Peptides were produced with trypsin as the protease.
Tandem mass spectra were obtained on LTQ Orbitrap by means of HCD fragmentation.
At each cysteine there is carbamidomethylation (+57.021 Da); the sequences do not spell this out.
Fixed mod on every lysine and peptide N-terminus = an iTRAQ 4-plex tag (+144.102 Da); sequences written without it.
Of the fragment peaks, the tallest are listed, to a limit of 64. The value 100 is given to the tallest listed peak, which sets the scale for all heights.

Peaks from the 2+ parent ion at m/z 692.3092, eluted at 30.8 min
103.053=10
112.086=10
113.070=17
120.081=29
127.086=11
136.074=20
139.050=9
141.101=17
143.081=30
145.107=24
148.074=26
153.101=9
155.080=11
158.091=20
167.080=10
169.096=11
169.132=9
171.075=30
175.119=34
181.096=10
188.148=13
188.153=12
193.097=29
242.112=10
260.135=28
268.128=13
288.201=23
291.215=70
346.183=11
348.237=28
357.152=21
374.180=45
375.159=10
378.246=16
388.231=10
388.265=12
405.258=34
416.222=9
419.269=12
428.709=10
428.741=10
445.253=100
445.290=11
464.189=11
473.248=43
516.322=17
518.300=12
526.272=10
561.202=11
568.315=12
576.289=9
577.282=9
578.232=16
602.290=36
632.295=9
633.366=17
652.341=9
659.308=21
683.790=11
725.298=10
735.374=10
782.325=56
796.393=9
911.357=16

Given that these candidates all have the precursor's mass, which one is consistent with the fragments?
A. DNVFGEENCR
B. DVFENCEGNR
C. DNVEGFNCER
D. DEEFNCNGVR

Candidate C: DNVEGFNCER.

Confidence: 99%
Peaks accounted for:
- 112.086: immonium R-NH3
- 120.081: immonium F
- 145.107: whole tag
- 158.091: y1-NH3
- 175.119: y1
- 260.135: b1
- 346.183: a2
- 357.152: b2-NH3
- 374.180: b2
- 445.253: a3
- 464.189: y3
- 473.248: b3
- 561.202: y4-NH3
- 578.232: y4
- 602.290: b4
- 659.308: b5
- 683.790: prec-NH3 2+
- 725.298: y5
- 782.325: y6
- 911.357: y7